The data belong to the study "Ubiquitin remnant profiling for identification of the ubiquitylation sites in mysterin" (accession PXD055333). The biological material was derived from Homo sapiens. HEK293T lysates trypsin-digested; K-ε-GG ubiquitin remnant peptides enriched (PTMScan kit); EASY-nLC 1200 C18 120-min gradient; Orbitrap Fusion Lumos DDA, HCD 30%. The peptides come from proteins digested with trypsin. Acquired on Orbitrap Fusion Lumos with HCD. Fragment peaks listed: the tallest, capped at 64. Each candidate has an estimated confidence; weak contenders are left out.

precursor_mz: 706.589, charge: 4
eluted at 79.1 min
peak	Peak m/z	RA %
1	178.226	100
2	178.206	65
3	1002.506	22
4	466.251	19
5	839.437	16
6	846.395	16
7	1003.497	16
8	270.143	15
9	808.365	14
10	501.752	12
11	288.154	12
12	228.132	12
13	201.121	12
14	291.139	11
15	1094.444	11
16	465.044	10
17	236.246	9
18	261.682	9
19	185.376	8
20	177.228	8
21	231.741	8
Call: SSLLGSGDWHQYYDIVYMK[GG]PHGR
Confidence: low
Observed mass: 2822.327 Da
Fragment matches: 270.143 -> b3-H2O | 288.154 -> b3 | 466.251 -> y4 | 501.752 -> y7++ | 808.365 -> y19+++ | 839.437 -> y6 | 1002.506 -> y7